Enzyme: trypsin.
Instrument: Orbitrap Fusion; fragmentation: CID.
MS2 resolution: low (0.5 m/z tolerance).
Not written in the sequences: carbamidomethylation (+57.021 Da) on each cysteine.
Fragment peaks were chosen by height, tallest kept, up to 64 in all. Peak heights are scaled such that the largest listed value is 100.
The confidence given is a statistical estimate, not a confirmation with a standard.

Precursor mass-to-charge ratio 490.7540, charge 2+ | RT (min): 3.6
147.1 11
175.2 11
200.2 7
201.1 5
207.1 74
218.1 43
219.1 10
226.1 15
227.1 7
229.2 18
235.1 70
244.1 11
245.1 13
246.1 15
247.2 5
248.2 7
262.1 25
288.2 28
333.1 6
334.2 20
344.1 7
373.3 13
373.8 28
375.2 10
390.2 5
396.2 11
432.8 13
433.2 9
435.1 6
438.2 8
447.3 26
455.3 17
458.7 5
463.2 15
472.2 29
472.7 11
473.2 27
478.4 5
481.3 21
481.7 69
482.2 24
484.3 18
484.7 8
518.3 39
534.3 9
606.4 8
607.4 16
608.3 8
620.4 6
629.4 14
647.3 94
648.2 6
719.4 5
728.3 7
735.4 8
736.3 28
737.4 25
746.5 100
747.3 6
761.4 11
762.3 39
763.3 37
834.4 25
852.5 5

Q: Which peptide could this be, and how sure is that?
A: AYVEAGKDK (confident, 99%)

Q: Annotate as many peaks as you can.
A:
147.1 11 y1
175.2 11 none
200.2 7 none
201.1 5 none
207.1 74 a2
218.1 43 none
219.1 10 none
226.1 15 none
227.1 7 none
229.2 18 none
235.1 70 b2
244.1 11 y2-H2O
245.1 13 y2-NH3
246.1 15 none
247.2 5 none
248.2 7 none
262.1 25 y2
288.2 28 none
333.1 6 none
334.2 20 b3
344.1 7 none
373.3 13 y3-NH3
373.8 28 y7++
375.2 10 none
390.2 5 y3
396.2 11 none
432.8 13 none
433.2 9 none
435.1 6 none
438.2 8 none
447.3 26 y4
455.3 17 y8++
458.7 5 none
463.2 15 b4
472.2 29 none
472.7 11 none
473.2 27 none
478.4 5 none
481.3 21 none
481.7 69 precursor-H2O++
482.2 24 none
484.3 18 none
484.7 8 none
518.3 39 y5
534.3 9 b5
606.4 8 none
607.4 16 none
608.3 8 none
620.4 6 none
629.4 14 y6-H2O
647.3 94 y6
648.2 6 y6 iso1
719.4 5 b7
728.3 7 y7-H2O
735.4 8 none
736.3 28 none
737.4 25 none
746.5 100 y7
747.3 6 none
761.4 11 none
762.3 39 none
763.3 37 none
834.4 25 b8
852.5 5 none